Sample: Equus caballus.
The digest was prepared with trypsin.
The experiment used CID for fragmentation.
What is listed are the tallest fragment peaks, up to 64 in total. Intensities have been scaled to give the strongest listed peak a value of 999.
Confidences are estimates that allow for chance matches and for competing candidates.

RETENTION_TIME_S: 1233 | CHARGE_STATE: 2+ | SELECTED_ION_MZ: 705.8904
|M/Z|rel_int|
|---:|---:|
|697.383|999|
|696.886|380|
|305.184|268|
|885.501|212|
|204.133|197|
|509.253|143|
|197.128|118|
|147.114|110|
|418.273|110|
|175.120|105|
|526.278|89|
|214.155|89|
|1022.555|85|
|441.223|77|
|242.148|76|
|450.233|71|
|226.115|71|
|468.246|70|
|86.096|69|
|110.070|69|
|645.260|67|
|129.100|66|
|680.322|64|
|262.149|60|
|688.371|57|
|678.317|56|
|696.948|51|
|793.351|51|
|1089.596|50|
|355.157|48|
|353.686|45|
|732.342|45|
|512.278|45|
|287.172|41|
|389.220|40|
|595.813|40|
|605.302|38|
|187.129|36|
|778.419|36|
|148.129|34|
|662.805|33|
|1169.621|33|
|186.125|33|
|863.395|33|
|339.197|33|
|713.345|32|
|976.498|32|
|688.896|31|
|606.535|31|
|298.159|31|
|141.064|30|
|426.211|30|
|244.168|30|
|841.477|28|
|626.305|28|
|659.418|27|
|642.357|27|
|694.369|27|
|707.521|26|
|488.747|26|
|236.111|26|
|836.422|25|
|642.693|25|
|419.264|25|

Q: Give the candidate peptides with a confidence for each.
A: QLFHPEQLITGK, 99%

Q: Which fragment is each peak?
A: [(147.114, "y1"), (204.133, "y2"), (305.184, "y3"), (418.273, "y4"), (659.418, "y6"), (885.501, "y8"), (1022.555, "y9"), (1169.621, "y10"), (242.148, "b2"), (389.220, "b3"), (526.278, "b4"), (186.125, "y2-H2O"), (287.172, "y3-H2O"), (509.253, "b4-NH3"), (863.395, "b7-NH3"), (976.498, "b8-NH3"), (488.747, "b8-NH3++"), (595.813, "b10-NH3++"), (214.155, "a2"), (696.886, "p-H2O++"), (697.383, "p-NH3++"), (468.246, "int. PEQL"), (86.096, "imm L/I"), (110.070, "imm H")]

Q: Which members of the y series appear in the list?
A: y1, y2, y3, y4, y6, y8, y9 and y10.

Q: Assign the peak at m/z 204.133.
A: m/z 204.133: y2, the last 2 residues (GK), charge 1+.

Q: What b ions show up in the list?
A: b2, b3 and b4.